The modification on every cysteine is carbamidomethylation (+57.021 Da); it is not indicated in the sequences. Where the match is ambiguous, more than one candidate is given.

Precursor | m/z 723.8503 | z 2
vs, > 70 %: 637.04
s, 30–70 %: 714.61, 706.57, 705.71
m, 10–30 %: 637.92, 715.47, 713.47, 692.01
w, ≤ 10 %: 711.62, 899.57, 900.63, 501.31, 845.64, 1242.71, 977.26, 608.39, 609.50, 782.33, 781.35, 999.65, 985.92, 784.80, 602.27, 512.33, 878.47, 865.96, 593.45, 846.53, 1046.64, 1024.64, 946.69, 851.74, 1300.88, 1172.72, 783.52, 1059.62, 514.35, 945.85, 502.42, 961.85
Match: SSPEM(ox)WPDLIQK
Probability: 99%
PTMs: oxidation on M5; Chemical formula: C64H99N15O21S; Theoretical neutral mass: 1445.6861 Da; Mass error: -0.0 ppm; Bond coverage: 5 of 11
What each peak is: {"y(4)": 501.31, "y(10)++": 637.04, "y(6)": 713.47, "p-H2O++": 714.61, "y(7)": 899.57, "y(7) isotope": 900.63, "y(8)": 1046.64}

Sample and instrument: The origin of the sample is Populus tremula x Populus alba. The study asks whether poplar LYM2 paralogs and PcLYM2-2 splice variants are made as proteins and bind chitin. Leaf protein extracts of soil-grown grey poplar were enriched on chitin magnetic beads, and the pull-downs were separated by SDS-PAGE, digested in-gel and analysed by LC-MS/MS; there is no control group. Conditions of this sample: strain: INRA 717-1B4; material: leaf; extract: chitin bead affinity pull-down, SDS-PAGE gel slice in-gel tryptic digest. Cleaved with trypsin. Source instrument: LTQ Orbitrap Velos. Fragments were measured at unit resolution, so match them within 0.5 m/z.